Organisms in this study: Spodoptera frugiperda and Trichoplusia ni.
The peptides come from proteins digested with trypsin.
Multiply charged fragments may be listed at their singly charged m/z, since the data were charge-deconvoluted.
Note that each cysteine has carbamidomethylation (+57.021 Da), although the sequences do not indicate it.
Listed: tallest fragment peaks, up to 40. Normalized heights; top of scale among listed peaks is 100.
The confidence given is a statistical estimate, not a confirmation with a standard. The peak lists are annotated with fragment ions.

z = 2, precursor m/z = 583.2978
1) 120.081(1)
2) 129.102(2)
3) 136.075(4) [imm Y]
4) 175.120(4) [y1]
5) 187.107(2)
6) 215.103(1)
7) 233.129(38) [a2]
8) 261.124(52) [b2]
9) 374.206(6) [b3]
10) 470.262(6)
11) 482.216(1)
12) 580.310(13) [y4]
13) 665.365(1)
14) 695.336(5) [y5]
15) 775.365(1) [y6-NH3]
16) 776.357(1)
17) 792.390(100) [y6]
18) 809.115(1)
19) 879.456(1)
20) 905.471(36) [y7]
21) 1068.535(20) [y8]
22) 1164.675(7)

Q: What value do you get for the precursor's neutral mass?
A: A neutral mass of 1164.581 Da follows from (m/z − 1.00728) × 2.

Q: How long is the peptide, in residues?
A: The peptide is 9 residues long.

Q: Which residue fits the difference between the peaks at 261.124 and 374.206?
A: The observed gap, 113.082, agrees with the residue mass of leucine or isoleucine (L/I), 113.084.

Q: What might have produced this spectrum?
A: PYLPDEYLR
Posterior probability: 0.99
Lower-ranked matches: none